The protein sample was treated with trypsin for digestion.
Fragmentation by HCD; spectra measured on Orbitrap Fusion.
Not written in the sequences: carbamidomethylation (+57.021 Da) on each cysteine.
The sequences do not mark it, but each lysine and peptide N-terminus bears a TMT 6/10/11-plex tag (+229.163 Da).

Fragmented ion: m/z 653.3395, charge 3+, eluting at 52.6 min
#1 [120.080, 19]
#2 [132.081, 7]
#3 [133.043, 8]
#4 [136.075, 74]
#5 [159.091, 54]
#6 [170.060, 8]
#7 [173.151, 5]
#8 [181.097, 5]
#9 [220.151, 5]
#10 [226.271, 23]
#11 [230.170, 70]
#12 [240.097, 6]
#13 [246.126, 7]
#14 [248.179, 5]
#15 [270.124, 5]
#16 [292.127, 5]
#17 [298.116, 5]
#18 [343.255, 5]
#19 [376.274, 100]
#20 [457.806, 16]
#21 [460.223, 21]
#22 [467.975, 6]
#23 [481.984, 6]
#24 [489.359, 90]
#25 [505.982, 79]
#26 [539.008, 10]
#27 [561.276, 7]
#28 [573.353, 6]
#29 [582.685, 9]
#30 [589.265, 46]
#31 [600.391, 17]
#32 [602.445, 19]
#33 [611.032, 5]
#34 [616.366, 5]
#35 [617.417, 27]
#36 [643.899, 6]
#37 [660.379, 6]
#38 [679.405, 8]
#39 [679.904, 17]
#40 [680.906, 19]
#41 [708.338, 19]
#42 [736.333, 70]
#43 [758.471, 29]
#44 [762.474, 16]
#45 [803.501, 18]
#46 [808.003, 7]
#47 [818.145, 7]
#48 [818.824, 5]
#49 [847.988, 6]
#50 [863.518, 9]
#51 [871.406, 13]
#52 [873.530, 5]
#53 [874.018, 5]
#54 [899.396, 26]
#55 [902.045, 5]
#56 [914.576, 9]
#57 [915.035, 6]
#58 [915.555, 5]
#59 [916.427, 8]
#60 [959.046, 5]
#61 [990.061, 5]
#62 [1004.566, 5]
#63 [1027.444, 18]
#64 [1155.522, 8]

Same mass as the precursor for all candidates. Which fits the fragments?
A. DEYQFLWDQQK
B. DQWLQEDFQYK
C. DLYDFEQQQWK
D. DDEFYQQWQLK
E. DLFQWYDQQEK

D
b and y ions that find a matching peak: 1 for A, 1 for B, 1 for C, 9 for D and 1 for E.

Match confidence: very high, 99%
Annotation: y1 376.274; y2 489.359; imm Y 136.075; b4 736.333; tag ion 230.170; imm W 159.091; b3 589.265; y3 617.417; b5 899.396; b2 460.223; a4 708.338; imm F 120.080; y4 803.501; y3-17 600.391; a5 871.406; b7 1155.522; a3 561.276; int. YQ 292.127